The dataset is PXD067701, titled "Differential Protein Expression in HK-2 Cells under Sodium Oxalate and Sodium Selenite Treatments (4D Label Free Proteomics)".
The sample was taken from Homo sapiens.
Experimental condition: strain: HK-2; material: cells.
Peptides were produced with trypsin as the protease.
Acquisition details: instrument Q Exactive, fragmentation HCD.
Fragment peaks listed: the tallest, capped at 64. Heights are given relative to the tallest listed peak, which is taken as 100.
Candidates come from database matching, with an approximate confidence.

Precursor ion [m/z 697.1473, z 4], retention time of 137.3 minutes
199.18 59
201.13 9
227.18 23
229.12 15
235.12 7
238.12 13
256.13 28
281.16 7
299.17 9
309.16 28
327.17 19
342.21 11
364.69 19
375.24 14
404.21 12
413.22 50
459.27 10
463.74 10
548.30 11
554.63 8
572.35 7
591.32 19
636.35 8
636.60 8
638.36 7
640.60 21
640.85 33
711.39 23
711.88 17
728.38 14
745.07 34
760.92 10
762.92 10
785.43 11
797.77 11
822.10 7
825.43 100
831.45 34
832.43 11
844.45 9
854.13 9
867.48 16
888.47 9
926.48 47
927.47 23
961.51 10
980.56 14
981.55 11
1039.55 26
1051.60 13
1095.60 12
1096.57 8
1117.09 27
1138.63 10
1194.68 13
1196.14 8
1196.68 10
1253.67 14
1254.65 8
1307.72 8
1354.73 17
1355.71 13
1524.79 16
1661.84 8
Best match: NAISLPTIGGSQALM(ox)LPLLSPVTFNSK, about even
Explained peaks:
867.48 b9+
1095.60 y21++
299.17 b3+
281.16 b3-H2O+